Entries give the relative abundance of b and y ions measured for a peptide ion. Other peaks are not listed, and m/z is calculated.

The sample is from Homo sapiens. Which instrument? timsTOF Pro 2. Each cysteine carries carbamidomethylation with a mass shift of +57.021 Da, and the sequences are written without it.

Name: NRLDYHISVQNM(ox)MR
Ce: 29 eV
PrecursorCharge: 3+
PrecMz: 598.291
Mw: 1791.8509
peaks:
[400.196,66] = b6^2+
[456.738,64] = b7^2+
[497.744,26] = y8^2+
[499.262,76] = b4
[567.238,40] = y4
[647.805,60] = y10^2+
[662.326,100] = b5
[705.319,38] = y11^2+
[799.385,25] = b6
[881.397,12] = y7
[994.481,75] = y8
//

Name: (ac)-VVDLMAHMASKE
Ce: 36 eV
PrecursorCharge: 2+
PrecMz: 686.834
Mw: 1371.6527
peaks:
[363.187,21] = y3
[434.225,7] = y4
[565.265,23] = y5
[702.324,44] = y6
[773.361,26] = y7
[808.402,100] = b7
[904.402,43] = y8
[1017.486,28] = y9
[1132.513,16] = y10
[1231.581,15] = y11
//

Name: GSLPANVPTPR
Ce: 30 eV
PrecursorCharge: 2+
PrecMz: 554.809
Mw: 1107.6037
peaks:
[373.219,28] = y3
[426.235,65] = b5
[470.272,100] = y4
[569.341,65] = y5
[639.346,40] = b7
[683.383,59] = y6
[754.421,32] = y7
[851.473,100] = y8
//

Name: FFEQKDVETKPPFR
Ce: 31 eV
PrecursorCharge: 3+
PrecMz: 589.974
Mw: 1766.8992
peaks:
[258.650,81] = y4^2+
[295.144,28] = b2
[322.187,50] = y2
[419.240,50] = y3
[487.277,99] = y8^2+
[516.293,88] = y4
[644.388,33] = y5
[745.436,88] = y6
[810.923,100] = y13^2+
[1088.573,27] = y9
//

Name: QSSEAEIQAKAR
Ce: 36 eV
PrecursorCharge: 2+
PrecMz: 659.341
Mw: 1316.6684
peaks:
[432.173,29] = b4
[445.288,33] = y4
[573.347,100] = y5
[686.431,57] = y6
[815.473,33] = y7
[873.395,6] = b8
[886.510,29] = y8
[1015.553,23] = y9
[1102.585,41] = y10
[1143.564,6] = b11
[1189.617,22] = y11
//

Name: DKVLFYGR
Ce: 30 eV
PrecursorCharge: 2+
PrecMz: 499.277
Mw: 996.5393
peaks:
[343.198,13] = b3
[395.204,13] = y3
[456.282,41] = b4
[542.272,16] = y4
[655.356,68] = y5
[754.425,100] = y6
//

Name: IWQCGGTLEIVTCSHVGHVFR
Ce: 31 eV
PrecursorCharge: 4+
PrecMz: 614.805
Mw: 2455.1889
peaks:
[322.187,72] = y2
[426.235,11] = y7^2+
[469.751,46] = y8^2+
[549.767,37] = y9^2+
[558.315,26] = y4
[600.291,48] = y10^2+
[615.336,46] = y5
[649.825,100] = y11^2+
[702.303,24] = b6
[706.367,13] = y12^2+
[714.405,10] = y6
[803.350,10] = b7
[827.430,45] = y14^2+
[1199.574,23] = y10
//